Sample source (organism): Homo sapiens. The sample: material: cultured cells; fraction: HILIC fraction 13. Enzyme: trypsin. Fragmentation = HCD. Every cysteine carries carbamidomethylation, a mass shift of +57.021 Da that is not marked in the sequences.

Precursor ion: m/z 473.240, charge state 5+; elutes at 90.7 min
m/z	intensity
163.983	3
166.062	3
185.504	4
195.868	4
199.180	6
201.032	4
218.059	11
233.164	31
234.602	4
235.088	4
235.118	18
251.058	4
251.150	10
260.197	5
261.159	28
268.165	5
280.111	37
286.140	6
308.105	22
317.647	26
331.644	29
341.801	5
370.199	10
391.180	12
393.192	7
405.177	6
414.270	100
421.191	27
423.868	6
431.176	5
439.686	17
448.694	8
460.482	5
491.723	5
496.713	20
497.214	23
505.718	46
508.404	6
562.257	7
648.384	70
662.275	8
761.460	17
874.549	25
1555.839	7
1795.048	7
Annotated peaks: {"218.059": "internal GC", "233.164": "internal FL-CO", "235.118": "internal PH", "251.150": "b2", "260.197": "y2", "261.159": "internal FL", "268.165": "internal PGL", "280.111": "internal CF-CO", "308.105": "internal CF", "331.644": "b5++", "370.199": "b3-H2O", "405.177": "b6++", "414.270": "y4", "421.191": "internal CFL", "439.686": "b7-H2O++", "448.694": "b7++", "496.713": "b8-H2O++", "497.214": "b8-H2O++ isotope", "505.718": "b8++", "562.257": "b9++", "648.384": "y6", "662.275": "b5", "761.460": "y7", "874.549": "y8"}
Suggested sequence: HIHNCFSNLGCFLLPHPGLK via the M+1 peak (0.90)
PTMs: only the fixed ones | Calculated mass: 2360.1670 Da | Bonds covered: 11 of 19 | From protein: Atlastin-2 (ATL2, Q8NHH9) | Measured neutral mass: 2361.164 Da (M+1 peak) | Order not fixed by the main ion series: H1-I2, H3-C5, G10-F12, P15-H16, P17-G18, L19-K20